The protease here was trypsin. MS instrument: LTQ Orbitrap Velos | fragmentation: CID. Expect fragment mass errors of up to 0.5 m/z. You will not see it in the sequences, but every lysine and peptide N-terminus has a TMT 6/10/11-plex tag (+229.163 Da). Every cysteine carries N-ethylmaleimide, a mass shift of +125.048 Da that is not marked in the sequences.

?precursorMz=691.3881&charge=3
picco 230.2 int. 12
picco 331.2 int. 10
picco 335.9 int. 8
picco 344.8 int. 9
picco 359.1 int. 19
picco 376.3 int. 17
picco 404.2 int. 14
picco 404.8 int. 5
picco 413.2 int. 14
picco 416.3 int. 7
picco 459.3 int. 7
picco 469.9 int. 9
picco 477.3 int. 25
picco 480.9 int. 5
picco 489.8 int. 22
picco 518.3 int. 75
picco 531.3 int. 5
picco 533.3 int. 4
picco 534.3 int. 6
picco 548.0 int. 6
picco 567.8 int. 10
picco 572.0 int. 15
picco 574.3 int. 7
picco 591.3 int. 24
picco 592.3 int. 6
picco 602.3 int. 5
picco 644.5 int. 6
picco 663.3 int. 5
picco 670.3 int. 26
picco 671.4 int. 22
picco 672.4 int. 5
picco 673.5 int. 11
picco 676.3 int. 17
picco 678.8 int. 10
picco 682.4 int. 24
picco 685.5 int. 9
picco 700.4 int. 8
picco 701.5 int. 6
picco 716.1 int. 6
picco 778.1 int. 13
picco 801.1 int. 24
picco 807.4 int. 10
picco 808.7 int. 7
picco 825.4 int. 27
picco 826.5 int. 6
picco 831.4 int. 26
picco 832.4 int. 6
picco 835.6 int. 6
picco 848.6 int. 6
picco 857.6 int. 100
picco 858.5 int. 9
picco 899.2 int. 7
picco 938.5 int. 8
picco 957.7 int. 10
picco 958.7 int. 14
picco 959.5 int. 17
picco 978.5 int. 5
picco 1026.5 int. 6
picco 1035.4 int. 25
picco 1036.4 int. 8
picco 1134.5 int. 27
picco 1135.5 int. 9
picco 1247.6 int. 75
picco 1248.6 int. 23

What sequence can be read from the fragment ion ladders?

The precursor has m/z 691.3881 and charge 3+, which gives a neutral mass of 2071.142 Da.

Reading the y ions from the C-terminus, with water plus a proton (19.018) as the start:
y1 376.3: +357.3 = K(+229.16)
y2 477.3: +101.0 = T
y3 591.3: +114.0 = N
y5 825.4: +234.1 = maybe A + Y, or F + S, or H + P, or M(+15.99) + S; order not shown
y6 938.5: +113.1 = L/I
What is left from the last y ion to MH+: 1133.6 = a gap (residues unknown)

For the b series, read from the N-terminus and start from a proton (1.007):
b1 359.1: +358.1 = E with the terminal +229.16
b ion 700.4: +341.3 = maybe C(+125.05) + L/I; order not shown
b ion 831.4: +131.0 = M
b ion 978.5: +147.1 = F
b ion 1035.4: +56.9 = G
b ion 1134.5: +99.1 = V
b ion 1247.6: +113.1 = L/I

Sequence with mass gaps: E[341.3]MFGVL[234.1]NTK. I and L are not distinguished.

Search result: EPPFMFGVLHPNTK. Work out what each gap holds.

Gap 341.3 -> PPF (341.174)
Gap 234.1 -> HP (234.112)
Peptide mass: 2071.133 Da (calculated).

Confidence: 0.99
Fragment matches: a1 = 331.2; y4(2+) = 344.8; b1 = 359.1; y1 = 376.3; y5(2+) = 413.2; y2-H2O = 459.3; y6(2+) = 469.9; y2 = 477.3; b6(2+) = 489.8; b7(2+) = 518.3; y8(2+) = 548.0; b8(2+) = 567.8; y13(3+) = 572.0; y3-NH3 = 574.3; y3 = 591.3; y3+i = 592.3; y4-H2O = 670.3; b4-H2O = 682.4; precursor-H2O(3+) = 685.5; b4 = 700.4; y5-H2O = 807.4; y5 = 825.4; y5+i = 826.5; b5 = 831.4; b5+i = 832.4; y13(2+) = 857.6; y6 = 938.5; b6 = 978.5; b7 = 1035.4; b7+i = 1036.4; b8 = 1134.5; b8+i = 1135.5; b9 = 1247.6; b9+i = 1248.6